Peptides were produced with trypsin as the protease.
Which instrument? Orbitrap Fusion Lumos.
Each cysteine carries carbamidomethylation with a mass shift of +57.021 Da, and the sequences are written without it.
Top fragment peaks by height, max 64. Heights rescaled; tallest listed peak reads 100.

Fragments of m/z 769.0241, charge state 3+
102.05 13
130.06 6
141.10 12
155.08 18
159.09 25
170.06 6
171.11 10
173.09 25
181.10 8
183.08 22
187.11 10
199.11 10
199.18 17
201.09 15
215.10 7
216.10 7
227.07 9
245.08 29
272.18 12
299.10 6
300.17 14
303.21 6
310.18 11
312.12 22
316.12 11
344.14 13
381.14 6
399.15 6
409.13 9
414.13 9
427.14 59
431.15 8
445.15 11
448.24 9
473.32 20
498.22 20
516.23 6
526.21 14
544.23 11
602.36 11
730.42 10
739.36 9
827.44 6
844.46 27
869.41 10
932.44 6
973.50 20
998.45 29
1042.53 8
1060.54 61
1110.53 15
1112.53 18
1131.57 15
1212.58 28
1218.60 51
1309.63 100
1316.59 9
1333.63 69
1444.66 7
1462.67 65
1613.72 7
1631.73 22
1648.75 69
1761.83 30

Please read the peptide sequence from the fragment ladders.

Taking the precursor at m/z 769.0241 with its charge of 3+, we get a neutral mass of 2304.050 Da.

Reading from the C-terminal end, the y series starts at water plus a proton (19.018):
y2 303.21: +284.19 = perhaps K + R (order unknown)
y4 473.32: +170.11 = perhaps A + V, or G + L/I (order unknown)
y5 602.36: +129.04 = E
y6 730.42: +128.06 = Q
y7 844.46: +114.04 = N
y8 973.50: +129.04 = E
y9 1060.54: +87.04 = S
y10 1131.57: +71.03 = A
y11 1218.60: +87.03 = S
y12 1333.63: +115.03 = D
y13 1462.67: +129.04 = E
y14 1648.75: +186.08 = W
y15 1761.83: +113.08 = L/I
Last y ion to MH+: 543.23 = an unassigned stretch

b ions in order from the N-terminus, measured from a proton (1.007):
b2 201.09: +200.08 = perhaps A + E (order unknown)
b4 445.15: +244.06 = perhaps D + E (order unknown)
b5 544.23: +99.08 = V

Putting the steps together: [200.08 Da][244.06 Da]VLWEDSASENQE[170.11 Da][284.19 Da]. This is not a full sequence. Read L as L or I.

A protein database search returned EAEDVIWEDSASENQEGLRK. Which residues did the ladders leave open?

Gap 200.08 -> EA (200.080)
Gap 244.06 -> ED (244.070)
Gap 170.11 -> GL (170.106)
Gap 284.19 -> RK (284.196)
The whole peptide comes to 2304.051 Da, against 2304.050 measured.

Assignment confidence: confident
Assigned peaks:
1333.63 y12+
1648.75 y14+
1462.67 y13+
1060.54 y9+
427.14 b4-H2O+
1218.60 y11+
1761.83 y15+
245.08 internal ED
844.46 y7+
159.09 immonium W
173.09 a2+
183.08 b2-H2O+
312.12 b3-H2O+
1631.73 y14-NH3+
973.50 y8+
473.32 y4+
1131.57 y10+
201.09 b2+
300.17 internal IW
526.21 b5-H2O+
344.14 internal EDV
102.05 a1+
272.18 internal IW-CO
544.23 b5+
602.36 y5+
445.15 b4+
171.11 internal GL
730.42 y6+
187.11 internal DV-CO
227.07 internal ED-H2O
431.15 internal WED
1042.53 y9-H2O+
1444.66 y13-H2O+
215.10 internal DV
516.23 a5+
303.21 y2+
827.44 y7-NH3+